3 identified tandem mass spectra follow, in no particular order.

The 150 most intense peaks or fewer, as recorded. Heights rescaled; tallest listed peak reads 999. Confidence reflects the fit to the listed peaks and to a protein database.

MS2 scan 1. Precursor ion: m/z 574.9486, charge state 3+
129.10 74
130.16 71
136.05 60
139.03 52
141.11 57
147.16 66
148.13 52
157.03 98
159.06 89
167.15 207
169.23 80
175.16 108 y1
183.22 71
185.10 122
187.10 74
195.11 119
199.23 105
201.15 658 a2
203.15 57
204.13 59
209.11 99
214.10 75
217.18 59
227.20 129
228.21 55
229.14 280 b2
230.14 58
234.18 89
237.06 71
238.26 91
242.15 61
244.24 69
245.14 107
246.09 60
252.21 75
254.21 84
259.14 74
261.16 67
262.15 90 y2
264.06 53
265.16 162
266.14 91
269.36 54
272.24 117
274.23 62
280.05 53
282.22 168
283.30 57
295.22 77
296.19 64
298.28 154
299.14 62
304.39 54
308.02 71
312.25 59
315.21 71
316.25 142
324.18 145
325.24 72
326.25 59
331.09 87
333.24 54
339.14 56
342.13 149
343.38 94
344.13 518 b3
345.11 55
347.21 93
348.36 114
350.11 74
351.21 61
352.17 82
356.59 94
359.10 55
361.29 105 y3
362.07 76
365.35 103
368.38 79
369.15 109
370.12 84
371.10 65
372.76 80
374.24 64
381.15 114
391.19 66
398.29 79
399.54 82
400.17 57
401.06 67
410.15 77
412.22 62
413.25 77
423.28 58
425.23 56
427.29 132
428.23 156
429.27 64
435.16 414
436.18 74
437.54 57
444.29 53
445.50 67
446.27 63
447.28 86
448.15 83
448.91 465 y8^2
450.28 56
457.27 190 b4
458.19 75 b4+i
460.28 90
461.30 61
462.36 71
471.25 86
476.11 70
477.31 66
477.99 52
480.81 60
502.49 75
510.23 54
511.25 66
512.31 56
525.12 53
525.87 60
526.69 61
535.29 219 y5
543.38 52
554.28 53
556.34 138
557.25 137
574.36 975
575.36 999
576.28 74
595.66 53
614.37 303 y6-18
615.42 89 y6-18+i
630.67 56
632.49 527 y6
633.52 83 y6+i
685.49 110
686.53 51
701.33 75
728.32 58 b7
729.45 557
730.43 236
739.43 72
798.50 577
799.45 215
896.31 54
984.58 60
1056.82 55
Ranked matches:
1) DLDLLASVPS[+79.9663]PSSVSR [85%]
2) DLDLLASVPSPS[+79.9663]SVSR [10%]
The site of the modification is ambiguous.
Mass error: +0.2 ppm
Explained intensity: 21%
Protein match: Stromal membrane-associated protein 2 (Smap2, Q7TN29)
Protein positions: 210-225

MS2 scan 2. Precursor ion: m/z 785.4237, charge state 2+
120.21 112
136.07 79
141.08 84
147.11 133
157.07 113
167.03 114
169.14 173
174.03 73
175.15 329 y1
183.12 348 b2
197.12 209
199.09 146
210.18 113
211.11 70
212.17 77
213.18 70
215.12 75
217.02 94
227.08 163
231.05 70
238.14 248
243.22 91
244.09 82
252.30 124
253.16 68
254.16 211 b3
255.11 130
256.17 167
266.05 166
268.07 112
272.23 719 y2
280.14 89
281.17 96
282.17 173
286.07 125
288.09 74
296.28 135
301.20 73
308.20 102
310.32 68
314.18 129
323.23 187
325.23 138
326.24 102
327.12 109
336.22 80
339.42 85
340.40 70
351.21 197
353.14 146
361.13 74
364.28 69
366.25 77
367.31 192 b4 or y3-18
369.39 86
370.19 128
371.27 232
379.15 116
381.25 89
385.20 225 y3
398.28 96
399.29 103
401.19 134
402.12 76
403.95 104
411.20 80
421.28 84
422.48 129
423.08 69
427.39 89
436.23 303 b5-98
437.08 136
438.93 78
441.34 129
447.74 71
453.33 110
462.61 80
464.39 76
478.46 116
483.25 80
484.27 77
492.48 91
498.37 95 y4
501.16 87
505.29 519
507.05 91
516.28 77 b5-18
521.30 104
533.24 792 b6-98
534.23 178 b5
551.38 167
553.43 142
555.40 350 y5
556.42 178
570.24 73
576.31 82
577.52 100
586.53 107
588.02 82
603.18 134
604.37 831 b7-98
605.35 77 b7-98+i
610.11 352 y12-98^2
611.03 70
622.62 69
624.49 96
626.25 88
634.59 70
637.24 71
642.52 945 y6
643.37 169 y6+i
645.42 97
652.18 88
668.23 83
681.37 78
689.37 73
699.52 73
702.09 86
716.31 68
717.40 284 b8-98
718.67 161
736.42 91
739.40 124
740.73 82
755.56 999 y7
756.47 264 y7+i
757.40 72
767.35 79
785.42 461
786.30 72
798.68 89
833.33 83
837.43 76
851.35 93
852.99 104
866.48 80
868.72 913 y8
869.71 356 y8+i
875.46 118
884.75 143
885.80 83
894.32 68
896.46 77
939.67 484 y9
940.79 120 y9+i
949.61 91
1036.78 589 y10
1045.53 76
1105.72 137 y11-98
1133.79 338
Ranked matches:
1) [-17.0265]-QAALS[+79.9663]PALLSGLLPR [99%]
Mass error: +0.1 ppm
Explained intensity: 43%
Protein match: DENN domain-containing protein 1A (Dennd1a, Q8K382)
Protein positions: 746-760

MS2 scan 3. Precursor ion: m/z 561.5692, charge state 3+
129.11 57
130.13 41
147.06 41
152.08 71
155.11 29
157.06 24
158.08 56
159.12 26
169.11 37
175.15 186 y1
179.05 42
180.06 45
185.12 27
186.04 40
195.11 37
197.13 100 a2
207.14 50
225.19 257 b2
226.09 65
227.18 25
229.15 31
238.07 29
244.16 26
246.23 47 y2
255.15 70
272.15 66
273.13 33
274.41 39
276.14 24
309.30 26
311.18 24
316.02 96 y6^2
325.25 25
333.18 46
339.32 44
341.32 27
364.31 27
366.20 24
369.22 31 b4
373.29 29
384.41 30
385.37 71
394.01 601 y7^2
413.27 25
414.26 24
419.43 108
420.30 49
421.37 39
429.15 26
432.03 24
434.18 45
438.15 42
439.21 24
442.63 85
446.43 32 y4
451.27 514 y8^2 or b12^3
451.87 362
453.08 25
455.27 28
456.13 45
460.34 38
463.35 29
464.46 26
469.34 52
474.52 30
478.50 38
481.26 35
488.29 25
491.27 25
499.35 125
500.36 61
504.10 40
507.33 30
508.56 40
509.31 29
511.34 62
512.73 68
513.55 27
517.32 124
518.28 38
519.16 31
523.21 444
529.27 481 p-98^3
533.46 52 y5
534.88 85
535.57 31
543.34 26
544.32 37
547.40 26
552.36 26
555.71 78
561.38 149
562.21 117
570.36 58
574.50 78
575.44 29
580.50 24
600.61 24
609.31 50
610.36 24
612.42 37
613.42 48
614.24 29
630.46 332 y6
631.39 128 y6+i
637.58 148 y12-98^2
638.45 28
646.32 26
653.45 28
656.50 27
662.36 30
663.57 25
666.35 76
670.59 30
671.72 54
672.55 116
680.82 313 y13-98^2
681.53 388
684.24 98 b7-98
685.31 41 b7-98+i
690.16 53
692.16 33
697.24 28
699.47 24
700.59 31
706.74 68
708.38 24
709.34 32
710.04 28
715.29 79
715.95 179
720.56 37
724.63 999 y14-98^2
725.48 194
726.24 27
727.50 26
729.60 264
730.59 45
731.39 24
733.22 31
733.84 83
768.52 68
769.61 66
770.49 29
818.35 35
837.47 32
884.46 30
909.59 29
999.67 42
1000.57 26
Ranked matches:
1) HSSGS[+79.9663]MDDRPSISAR [85%]
2) HSS[+79.9663]GSMDDRPSISAR [10%]
The site of the modification is ambiguous.
Mass error: -1.3 ppm
Explained intensity: 38%
Protein match: Small G protein signaling modulator 1 (Sgsm1, Q8BPQ7)
Protein positions: 228-242

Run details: Organism: Mus musculus. Data were collected on Orbitrap Fusion Lumos. The fragment scans are low resolution (about ±0.5 m/z).